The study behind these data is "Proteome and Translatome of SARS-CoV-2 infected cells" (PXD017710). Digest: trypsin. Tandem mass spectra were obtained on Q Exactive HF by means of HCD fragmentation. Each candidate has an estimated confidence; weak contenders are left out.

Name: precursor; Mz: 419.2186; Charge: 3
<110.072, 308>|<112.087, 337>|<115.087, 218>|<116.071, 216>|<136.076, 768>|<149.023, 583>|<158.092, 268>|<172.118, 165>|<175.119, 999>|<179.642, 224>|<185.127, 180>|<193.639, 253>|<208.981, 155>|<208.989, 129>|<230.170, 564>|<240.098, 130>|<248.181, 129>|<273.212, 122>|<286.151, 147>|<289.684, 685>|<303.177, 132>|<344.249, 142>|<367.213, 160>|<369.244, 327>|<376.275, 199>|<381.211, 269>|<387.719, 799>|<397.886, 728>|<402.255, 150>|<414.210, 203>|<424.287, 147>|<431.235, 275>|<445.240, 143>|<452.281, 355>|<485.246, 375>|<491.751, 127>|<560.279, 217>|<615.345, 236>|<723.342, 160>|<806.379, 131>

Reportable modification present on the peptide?
Yes, this peptide has a TMT 6/10/11-plex tag on the N-terminus and oxidation on M2.

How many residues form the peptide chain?
It contains 7 residues.

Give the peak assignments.
y1 +R 175.119, y2 +Q 303.177, y3 +Q 431.235, y4 +E 560.279, y5 +Y 723.342, b1++ +[TMT6plex]-R 193.639, y1-NH3 158.092, y2-NH3 286.151, y3-NH3 414.210, y6-CH4SO 806.379, p-CH4SO+++ 397.886, imm. R-NH3 112.087, imm. Y 136.076, whole tag 230.170

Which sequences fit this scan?
[TMT6plex]-RM[Oxidation]YEQQR
Estimated confidence: near certain
Other possibilities: none close

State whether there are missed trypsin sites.
After R1; 1 in total.

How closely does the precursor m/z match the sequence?
The computed m/z is 419.2187; the error is therefore -0.2 ppm.